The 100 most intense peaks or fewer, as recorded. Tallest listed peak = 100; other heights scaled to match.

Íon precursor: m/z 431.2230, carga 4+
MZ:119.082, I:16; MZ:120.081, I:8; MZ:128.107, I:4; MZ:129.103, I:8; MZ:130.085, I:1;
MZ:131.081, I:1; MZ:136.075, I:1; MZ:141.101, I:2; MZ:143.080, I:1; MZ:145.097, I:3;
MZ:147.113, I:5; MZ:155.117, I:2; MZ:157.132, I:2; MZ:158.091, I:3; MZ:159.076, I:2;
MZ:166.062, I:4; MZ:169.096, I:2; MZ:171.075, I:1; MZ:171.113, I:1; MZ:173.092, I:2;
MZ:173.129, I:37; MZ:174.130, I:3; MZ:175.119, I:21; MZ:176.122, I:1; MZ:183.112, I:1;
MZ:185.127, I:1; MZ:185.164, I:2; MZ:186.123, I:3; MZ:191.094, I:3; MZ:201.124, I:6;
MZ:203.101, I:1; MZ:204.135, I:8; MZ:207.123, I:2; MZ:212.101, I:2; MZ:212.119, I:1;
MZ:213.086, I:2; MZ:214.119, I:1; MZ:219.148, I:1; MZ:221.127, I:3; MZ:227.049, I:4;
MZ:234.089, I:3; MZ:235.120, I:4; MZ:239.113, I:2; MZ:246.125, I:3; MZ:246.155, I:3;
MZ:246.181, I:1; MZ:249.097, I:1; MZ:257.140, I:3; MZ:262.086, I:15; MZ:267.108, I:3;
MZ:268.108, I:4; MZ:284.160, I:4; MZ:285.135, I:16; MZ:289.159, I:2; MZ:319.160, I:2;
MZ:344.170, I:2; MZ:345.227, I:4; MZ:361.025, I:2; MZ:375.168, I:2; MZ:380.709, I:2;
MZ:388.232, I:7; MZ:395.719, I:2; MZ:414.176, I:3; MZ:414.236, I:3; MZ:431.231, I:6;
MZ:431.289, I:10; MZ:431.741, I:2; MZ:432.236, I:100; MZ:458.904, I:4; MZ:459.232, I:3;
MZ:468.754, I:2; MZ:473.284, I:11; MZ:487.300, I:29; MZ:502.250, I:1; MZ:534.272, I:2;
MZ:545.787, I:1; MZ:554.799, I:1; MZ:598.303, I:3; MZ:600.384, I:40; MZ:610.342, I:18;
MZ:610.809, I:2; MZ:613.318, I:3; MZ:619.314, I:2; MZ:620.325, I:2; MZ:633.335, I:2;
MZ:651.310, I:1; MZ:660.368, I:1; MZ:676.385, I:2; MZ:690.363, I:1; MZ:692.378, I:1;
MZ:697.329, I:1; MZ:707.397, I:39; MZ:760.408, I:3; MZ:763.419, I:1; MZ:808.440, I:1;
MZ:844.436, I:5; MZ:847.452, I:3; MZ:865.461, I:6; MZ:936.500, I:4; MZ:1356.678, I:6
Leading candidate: TVFHETAAGTPHQVAR (99%)
Chemical formula: C75H116N24O23
Matched intensity: 33%
Bond coverage: 13 of 15
Protein: Tyrocidine synthase 3 (tycC3, A0ABY3YY77)
Position in protein: 1061-1076
Stretches of unproven order: T1-V2, T6-A7
Annotation: 120.081: immonium F, 158.091: y1-NH3, 173.129: a2, 174.130: a2 13C, 175.119: y1, 176.122: y1 13C, 183.112: b2-H2O, 201.124: b2, 246.155: y2, 289.159: y8³⁺, 345.227: y3, 395.719: y7-H2O²⁺, 414.176: int. FHE, 458.904: y13³⁺, 468.754: y9²⁺, 473.284: y4, 545.787: y11-H2O²⁺, 554.799: y11²⁺, 610.342: y5, 610.809: y12-NH3²⁺, 619.314: y12²⁺, 690.363: y6-NH3, 697.329: b6-H2O, 707.397: y6, 808.440: y7, 847.452: y8-H2O, 865.461: y8, 936.500: y9, 1356.678: y13-H2O

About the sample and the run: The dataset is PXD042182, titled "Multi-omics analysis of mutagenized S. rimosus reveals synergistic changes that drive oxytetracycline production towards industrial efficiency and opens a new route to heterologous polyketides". Sample origin: Streptomyces rimosus subsp. rimosus. Sample conditions: material: cells. Peptides were generated by digestion with trypsin. Data were collected on Q Exactive HF. Fragments with a clear isotope pattern were recalculated as singly charged ions.